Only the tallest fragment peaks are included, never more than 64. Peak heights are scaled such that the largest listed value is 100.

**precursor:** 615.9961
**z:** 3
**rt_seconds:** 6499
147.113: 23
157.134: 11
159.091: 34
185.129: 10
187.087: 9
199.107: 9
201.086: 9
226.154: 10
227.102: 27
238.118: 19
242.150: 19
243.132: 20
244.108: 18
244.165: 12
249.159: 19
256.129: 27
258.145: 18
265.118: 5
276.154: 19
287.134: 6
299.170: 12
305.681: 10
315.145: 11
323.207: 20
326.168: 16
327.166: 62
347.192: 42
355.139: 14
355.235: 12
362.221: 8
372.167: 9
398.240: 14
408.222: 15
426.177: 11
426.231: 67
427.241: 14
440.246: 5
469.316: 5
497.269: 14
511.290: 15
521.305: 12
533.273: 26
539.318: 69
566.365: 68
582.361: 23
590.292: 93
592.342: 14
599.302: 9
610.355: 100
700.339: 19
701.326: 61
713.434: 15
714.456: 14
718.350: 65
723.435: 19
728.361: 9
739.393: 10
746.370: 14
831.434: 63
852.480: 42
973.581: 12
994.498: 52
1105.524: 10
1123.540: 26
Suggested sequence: PSAAVLALEYLQGWAEK (prob. 99%)
Modified residues: none
Chemical formula: C86H132N20O25
Precursor mass error: -0.4 ppm
Cleavages seen: 14 of 16
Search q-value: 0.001
Protein match: Cholesin (Chlsn, Q5I0E3)
Taxon: Rattus norvegicus
Order not shown by the fragments: P1-A3
Peak identities: 147.113 [y1], 276.154 [y2], 347.192 [y3], 533.273 [y4], 590.292 [y5], 718.350 [y6], 831.434 [y7], 994.498 [y8], 1123.540 [y9], 256.129 [b3], 327.166 [b4], 426.231 [b5], 539.318 [b6], 610.355 [b7], 723.435 [b8], 852.480 [b9], 258.145 [y2-H2O], 287.134 [y5-NH3^2], 700.339 [y6-H2O], 701.326 [y6-NH3], 1105.524 [y9-H2O], 238.118 [b3-H2O], 408.222 [b5-H2O], 521.305 [b6-H2O], 592.342 [b7-H2O], 299.170 [a4], 398.240 [a5], 582.361 [a7], 157.134 [LA-CO internal], 185.129 [LA internal], 201.086 [AE internal], 242.150 [LQ internal], 243.132 [LE internal], 244.108 [GW internal], 315.145 [GWA internal], 355.235 [AAVL internal], 372.167 [QGW internal], 159.091 [imm W]

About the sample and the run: Material from Rattus norvegicus was analysed. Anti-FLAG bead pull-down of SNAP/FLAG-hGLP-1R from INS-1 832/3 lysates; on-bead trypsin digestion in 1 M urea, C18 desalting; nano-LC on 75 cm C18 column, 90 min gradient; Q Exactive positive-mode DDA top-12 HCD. Sample conditions: material: beta cell line (insulinoma cells); extract: anti-FLAG co-immunoprecipitate, on-bead tryptic digest. The peptides result from digestion with trypsin. Run on Q Exactive, fragmented with HCD.